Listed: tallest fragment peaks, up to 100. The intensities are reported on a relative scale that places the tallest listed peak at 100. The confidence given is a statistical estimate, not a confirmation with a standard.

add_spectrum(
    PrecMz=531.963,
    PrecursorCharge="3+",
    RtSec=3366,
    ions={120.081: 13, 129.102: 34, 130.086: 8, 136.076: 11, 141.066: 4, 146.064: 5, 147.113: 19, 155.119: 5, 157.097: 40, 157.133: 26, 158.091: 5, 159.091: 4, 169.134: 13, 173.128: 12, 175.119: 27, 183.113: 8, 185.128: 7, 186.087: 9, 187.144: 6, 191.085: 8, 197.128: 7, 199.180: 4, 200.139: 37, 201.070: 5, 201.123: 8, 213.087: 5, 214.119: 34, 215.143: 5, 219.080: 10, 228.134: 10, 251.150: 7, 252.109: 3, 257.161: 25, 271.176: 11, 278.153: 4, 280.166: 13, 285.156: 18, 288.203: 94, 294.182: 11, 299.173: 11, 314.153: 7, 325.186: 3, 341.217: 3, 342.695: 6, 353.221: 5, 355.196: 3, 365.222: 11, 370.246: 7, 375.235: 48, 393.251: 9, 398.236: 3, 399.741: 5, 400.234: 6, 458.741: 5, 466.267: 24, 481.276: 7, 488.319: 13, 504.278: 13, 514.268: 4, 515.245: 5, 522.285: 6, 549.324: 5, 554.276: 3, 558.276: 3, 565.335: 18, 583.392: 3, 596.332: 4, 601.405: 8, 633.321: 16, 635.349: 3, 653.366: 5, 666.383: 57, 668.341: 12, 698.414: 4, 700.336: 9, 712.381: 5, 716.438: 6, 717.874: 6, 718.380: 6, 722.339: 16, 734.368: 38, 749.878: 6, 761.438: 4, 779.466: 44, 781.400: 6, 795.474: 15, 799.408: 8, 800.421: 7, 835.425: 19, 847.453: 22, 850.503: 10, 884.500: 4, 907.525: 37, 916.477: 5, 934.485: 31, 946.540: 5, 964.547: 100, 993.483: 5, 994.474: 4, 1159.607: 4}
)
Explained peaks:
* 136.08 = Y immonium
* 157.13 = a2
* 158.09 = y1-NH3
* 175.12 = y1
* 185.13 = b2
* 257.16 = y2-NH3
* 375.24 = y3
* 398.24 = y7^2+
* 488.32 = y4
* 583.39 = y5-H2O
* 601.41 = y5
* 698.41 = y6
* 712.38 = b6
* 781.40 = b7-H2O
* 795.47 = y7
* 799.41 = b7
* 993.48 = b9
* 1159.61 = y10
Ranking:
#1 AILHNYSPD[Dehydrated]LITVR: 85%
Mods: dehydration on D9
Theoretical neutral mass: 1592.8675 Da
Explained intensity: 17%
Bond coverage: 9 of 13
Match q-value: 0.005
From protein: Complement C3 (LOC127354389, A0A8C4HN87)
Organism: Dicentrarchus labrax
Neutral mass: 1592.867 Da

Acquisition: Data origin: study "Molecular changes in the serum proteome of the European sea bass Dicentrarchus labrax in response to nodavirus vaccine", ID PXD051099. The sample was obtained from Dicentrarchus labrax. Proteins were proteolysed with trypsin. For these measurements the instrument was Orbitrap Exploris 480.